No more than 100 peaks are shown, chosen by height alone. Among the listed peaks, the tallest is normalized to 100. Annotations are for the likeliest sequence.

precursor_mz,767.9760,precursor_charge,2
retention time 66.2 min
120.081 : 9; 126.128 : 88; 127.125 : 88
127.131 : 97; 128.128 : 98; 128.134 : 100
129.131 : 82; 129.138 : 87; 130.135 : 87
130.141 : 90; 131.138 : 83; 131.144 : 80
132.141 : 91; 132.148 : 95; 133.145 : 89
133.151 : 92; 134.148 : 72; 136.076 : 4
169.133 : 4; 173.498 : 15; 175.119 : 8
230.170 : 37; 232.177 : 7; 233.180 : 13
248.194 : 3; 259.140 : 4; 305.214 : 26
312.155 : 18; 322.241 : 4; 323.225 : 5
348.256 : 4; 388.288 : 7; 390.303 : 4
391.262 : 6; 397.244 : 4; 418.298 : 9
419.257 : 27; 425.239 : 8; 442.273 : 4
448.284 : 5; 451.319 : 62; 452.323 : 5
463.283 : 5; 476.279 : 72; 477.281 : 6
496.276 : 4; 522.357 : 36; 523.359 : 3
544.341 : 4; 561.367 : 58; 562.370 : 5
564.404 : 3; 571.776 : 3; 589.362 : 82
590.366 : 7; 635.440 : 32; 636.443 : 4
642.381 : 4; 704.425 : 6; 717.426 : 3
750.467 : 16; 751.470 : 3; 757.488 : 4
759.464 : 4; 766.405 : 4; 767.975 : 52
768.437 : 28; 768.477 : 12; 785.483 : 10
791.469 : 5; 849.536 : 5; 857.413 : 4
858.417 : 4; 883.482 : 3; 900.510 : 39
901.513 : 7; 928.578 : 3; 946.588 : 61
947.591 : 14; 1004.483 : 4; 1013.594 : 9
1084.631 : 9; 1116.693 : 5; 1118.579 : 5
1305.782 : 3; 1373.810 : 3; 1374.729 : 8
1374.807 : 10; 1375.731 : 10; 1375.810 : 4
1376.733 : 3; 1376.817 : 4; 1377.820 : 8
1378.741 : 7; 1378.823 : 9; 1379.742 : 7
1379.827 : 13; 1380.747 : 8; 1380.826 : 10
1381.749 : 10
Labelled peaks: 126.128 reporter ion, 127.125 reporter ion, 127.131 reporter ion, 128.128 reporter ion, 128.134 reporter ion, 129.131 reporter ion, 129.138 reporter ion, 130.135 reporter ion, 130.141 reporter ion, 131.138 reporter ion, 131.144 reporter ion, 132.141 reporter ion, 132.148 reporter ion, 133.145 reporter ion, 133.151 reporter ion, 134.148 reporter ion, 305.214 intact tag, 312.155 int(PVD), 391.262 a1, 419.257 b1, 425.239 int(LPVD), 448.284 a2, 451.319 y1, 452.323 y1 M+1, 476.279 b2, 477.281 b2 M+1, 496.276 int(PVDIA), 522.357 y2, 523.359 y2 M+1, 561.367 a3, 562.370 a3 M+1, 589.362 b3, 590.366 b3 M+1, 635.440 y3, 636.443 y3 M+1, 750.467 y4, 751.470 y4 M+1, 757.488 a5, 759.464 precursor-17^2, 767.975 precursor^2, 768.477 precursor^2 M+1, 785.483 b5, 849.536 y5, 883.482 b6-17, 900.510 b6, 901.513 b6 M+1, 928.578 y6-18, 946.588 y6, 947.591 y6 M+1, 1013.594 b7, 1084.631 b8, 1116.693 y8
Leading candidate: (+304.21)-NGLPVDIAK(+304.21) (99%)
Formula: C57[13C]14H121N13[15N]4O19; Monoisotopic mass: 1533.9376 Da; Bonds covered: 8 of 8; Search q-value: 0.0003; Protein's organism: Rattus norvegicus; Observed mass: 1533.937 Da

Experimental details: Sample source (organism): Rattus norvegicus. Sample details: material: whole brain. The digesting enzyme was trypsin. Mass spectrometer: Orbitrap Fusion. Fragmentation method: HCD.